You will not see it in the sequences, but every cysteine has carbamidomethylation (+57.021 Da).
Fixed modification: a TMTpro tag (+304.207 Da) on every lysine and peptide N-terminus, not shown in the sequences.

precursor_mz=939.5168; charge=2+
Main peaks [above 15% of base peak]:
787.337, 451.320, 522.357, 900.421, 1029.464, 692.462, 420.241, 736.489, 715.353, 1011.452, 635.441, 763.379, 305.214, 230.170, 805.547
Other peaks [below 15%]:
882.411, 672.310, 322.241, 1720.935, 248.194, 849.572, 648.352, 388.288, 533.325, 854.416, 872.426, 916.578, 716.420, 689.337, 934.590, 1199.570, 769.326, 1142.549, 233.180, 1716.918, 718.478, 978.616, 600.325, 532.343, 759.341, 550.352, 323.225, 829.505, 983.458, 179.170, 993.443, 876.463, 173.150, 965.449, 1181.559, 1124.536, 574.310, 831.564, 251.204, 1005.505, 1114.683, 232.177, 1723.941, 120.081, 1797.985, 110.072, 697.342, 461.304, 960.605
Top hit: DIDDLEITLAK plus an aluminium ion in place of three protons (+23.958 Da), site not determined
Confidence in the match: 0.45
Other possibilities: DIDDLELTLAK plus an aluminium ion in place of three protons (+23.958 Da), site not determined [0.45]
Measured neutral mass: 1877.019 Da
Fragment annotation for the leading candidate: 305.214 -> tag ion | 420.241 -> b1+ | 451.320 -> y1+ | 522.357 -> y2+ | 533.325 -> b2+ | 635.441 -> y3+ | 672.310 -> b3+ | 718.478 -> y4-H2O+ | 736.489 -> y4+ | 759.341 -> a4+ | 769.326 -> b4-H2O+ | 787.337 -> b4+ | 831.564 -> y5-H2O+ | 849.572 -> y5+ | 872.426 -> a5+ | 882.411 -> b5-H2O+ | 900.421 -> b5+ | 960.605 -> y6-H2O+ | 978.616 -> y6+ | 1011.452 -> b6-H2O+ | 1029.464 -> b6+ | 1124.536 -> b7-H2O+ | 1142.549 -> b7+

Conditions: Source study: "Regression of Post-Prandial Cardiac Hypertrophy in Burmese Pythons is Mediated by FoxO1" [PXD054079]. Source organism: Python bivittatus. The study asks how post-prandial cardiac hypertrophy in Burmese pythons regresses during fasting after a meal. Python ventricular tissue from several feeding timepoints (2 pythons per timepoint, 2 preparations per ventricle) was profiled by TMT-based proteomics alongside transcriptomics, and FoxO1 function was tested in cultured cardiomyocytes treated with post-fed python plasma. Experimental condition: material: heart ventricle tissue; mixed: pooled feeding timepoints (TMT multiplex). Digestion protease: trypsin. The instrument was Q Exactive HF-X. Charge deconvolution was applied to those fragments whose charge was readable.